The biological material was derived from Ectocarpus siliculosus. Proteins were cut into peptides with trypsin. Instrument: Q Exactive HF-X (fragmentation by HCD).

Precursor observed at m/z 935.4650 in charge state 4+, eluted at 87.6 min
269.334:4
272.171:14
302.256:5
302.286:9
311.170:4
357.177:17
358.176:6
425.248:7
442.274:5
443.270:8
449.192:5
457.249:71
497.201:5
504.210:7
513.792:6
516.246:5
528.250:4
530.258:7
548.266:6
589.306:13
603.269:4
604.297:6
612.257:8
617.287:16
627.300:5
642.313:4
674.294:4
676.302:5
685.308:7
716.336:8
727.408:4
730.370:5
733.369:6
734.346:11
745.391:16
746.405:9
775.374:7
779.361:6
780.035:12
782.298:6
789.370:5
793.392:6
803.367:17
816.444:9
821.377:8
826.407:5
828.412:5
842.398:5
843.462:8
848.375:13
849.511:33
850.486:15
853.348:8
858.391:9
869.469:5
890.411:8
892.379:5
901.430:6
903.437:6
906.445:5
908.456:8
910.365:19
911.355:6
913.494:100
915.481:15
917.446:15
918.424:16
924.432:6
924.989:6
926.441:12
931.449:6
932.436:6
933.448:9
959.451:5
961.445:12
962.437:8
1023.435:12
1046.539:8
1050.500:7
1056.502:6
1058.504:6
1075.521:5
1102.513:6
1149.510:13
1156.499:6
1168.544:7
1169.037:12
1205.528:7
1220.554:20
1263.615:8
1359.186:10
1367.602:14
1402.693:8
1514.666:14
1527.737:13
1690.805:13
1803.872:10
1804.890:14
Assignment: AYEEMSAAGIPEYNILIKPAGTDDYLPAGVM(+15.99)AVPR
Chance of being right: 90%
Calculated monoisotopic mass: 3737.8321 Da; Matched intensity: 32%; Cleavages seen: 12 of 34; Protein match: Uncharacterized protein (Esi_0032_0127, D7FX62); Residues: 77-111; Taxon: Ectocarpus siliculosus; Precursor neutral mass: 3737.831 Da; Order not fixed by the main ion series: A1-A7, P11-A20, G21-Y25, G29-V30, A32-V33, P34-R35
Fragment assignments:
272.17 y2
425.25 y4-NH3
442.27 y4
457.25 y9²⁺
504.21 int PEYN
513.79 y10²⁺
589.31 y5
617.29 int PEYNI
745.39 y7
782.30 b7
789.37 y15²⁺
816.44 y8
853.35 b8
910.37 b9
913.49 y9
1023.44 b10
1402.69 y13-NH3